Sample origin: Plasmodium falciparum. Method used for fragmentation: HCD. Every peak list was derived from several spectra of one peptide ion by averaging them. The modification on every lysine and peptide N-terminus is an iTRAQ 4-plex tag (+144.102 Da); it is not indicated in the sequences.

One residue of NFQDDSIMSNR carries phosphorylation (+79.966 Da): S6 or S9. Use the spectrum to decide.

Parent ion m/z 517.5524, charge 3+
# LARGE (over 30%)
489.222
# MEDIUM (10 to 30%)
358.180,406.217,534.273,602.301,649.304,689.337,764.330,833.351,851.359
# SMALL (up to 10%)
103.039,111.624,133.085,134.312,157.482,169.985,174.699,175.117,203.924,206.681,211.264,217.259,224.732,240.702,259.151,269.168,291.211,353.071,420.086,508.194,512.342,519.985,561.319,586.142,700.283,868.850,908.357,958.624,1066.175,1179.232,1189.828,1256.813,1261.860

The answer is S9, corresponding to NFQDDSIMS[Phospho]NR. What is seen for y5 at 700.283 and b6 at 851.359 fits S9 and does not fit S6.

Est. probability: 99%
Peak identities: y1 175.117 | y5 700.283 | b1 259.151 | b2 406.217 | b3 534.273 | b4 649.304 | b5 764.330 | b6 851.359 | y3-H3PO4 358.180 | y4-H3PO4 489.222 | y5-H3PO4 602.301 | y6-H3PO4 689.337 | b6-H2O 833.351